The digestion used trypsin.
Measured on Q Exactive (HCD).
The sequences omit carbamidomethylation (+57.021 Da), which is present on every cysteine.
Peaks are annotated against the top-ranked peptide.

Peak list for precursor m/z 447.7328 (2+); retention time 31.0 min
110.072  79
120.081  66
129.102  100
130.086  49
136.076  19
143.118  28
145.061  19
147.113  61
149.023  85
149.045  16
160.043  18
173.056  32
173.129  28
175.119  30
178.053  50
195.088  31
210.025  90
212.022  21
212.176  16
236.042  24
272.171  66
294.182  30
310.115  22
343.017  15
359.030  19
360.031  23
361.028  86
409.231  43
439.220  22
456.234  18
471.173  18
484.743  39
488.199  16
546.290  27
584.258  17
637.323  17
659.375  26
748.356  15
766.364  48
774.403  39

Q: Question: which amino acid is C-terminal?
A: The residue is lysine (K).

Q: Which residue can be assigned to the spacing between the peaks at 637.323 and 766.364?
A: The residue mass of glutamate (E) is 129.043, which matches the gap of 129.041.

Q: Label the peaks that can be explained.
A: 147.11 y1 +K, 294.18 y2 +F, 637.32 y5 +DDL, 766.36 y6 +E, 488.20 b4, 748.36 b6 +LF, 129.10 y1-H2O, 130.09 y1-NH3, 471.17 b4-NH3, 584.26 b5-NH3, 439.22 precursor-NH3++, 120.08 imm. F

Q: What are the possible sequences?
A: KEDDLFK, secure